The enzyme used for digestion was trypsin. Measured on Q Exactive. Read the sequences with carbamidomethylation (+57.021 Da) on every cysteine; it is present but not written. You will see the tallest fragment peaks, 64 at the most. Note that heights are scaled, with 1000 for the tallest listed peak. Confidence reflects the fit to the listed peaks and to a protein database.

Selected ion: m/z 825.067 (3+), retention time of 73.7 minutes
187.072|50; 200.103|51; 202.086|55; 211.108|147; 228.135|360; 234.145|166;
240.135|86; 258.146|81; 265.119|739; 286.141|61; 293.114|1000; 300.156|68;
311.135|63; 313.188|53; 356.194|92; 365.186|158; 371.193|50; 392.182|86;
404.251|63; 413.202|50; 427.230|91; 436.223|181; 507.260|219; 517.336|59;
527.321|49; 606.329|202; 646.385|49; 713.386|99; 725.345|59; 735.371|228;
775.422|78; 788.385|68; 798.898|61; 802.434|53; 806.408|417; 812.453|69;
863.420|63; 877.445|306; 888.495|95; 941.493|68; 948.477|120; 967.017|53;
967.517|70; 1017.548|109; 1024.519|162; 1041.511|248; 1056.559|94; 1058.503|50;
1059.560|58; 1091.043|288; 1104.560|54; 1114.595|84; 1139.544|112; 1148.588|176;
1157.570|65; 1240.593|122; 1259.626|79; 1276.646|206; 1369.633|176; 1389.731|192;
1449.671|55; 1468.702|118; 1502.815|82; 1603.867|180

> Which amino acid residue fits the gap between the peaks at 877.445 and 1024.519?
The peaks are 147.074 apart, matching phenylalanine (F) with residue mass 147.068.

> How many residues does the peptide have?
Number of residues: 23.

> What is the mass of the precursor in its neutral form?
(m/z − 1.00728) × 3 = 2472.179 Da.

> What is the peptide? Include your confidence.
YEVGEGIEKVETDFAAEVAAMSK
Confidence: near certain, 99%

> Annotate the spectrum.
293.114 [b2] | 265.119 [a2] | 806.408 [y8] | 877.445 [y9] | 1091.043 [y21^2] | 1041.511 [y20^2] | 735.371 [y7] | 507.260 [y5] | 606.329 [y6] | 436.223 [y4] | 1369.633 [y13] | 234.145 [y2] | 1024.519 [y10] | 365.186 [y3] | 1240.593 [y12] | 948.477 [y18^2] | 1468.702 [y14] | 1139.544 [y11] | 392.182 [b3] | 240.135 [int(EK-H2O)] | 258.146 [int(EK)] | 300.156 [int(EGI)] | 863.420 [y16^2] | 286.141 [int(EVG)] | 725.345 [b13^2] | 1449.671 [b13] | 1104.560 [b10] | 187.072 [int(GE)] | 371.193 [int(AAEV)]
Likely also present: VQQAIDTITLLQMEIEELKEK, 3+, precursor 824.78. Ions: 228.135 [b2] | 356.194 [b3] | 404.251 [y3] | 427.230 [b4] | 517.336 [y4] | 646.385 [y5] | 775.422 [y6] | 888.495 [y7] | 1017.548 [y8] | 1148.588 [y9] | 1276.646 [y10] | 1389.731 [y11] | 1502.815 [y12] | 1603.867 [y13]